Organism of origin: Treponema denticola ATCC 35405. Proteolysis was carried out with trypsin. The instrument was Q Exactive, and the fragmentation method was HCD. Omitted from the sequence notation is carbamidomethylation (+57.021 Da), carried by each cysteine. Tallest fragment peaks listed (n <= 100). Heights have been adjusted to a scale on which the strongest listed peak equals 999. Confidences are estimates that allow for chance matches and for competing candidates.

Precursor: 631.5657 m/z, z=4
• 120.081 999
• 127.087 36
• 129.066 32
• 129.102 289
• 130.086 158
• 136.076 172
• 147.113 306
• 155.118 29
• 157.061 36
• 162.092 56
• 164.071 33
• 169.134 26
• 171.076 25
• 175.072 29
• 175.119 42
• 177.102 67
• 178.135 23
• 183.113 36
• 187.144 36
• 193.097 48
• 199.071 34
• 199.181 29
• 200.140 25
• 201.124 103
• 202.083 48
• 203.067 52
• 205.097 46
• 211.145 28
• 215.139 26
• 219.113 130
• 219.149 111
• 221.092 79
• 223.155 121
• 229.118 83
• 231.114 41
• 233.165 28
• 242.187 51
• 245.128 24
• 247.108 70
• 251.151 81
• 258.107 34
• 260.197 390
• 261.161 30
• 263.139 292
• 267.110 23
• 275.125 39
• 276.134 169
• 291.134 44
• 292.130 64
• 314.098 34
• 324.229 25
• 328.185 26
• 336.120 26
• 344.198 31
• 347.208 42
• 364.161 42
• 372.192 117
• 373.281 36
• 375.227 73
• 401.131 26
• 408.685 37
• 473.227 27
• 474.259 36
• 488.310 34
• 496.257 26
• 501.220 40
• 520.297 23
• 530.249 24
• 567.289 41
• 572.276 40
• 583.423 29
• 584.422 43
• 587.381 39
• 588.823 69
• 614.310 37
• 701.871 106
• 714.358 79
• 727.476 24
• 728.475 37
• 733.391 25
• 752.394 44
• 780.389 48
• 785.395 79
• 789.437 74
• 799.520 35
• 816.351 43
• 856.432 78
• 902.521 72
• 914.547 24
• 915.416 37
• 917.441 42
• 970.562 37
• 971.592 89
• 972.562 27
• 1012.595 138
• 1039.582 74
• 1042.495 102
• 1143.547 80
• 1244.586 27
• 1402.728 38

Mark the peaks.
120.081 imm. F
129.066 b2
129.102 y1-18
130.086 y1-17
147.113 y1
242.187 y2-18
260.197 y2
276.134 b3
328.185 int. DVL
364.161 int. PEH
375.227 y3
488.310 y4
501.220 int. PEHH
520.297 y9(2+)
587.381 y5
588.823 y10(2+)
614.310 int. PEHHL
701.871 y12(2+)
752.394 y13(2+)
789.437 y7
902.521 y8
1039.582 y9
1402.728 y12

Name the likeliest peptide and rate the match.
AGFVESDSNLTPEHHLSDVLDLK
Estimated confidence: 0.99

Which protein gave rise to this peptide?
Inosine-5'-monophosphate dehydrogenase (guaB, Q73JB0), residues 101 to 123.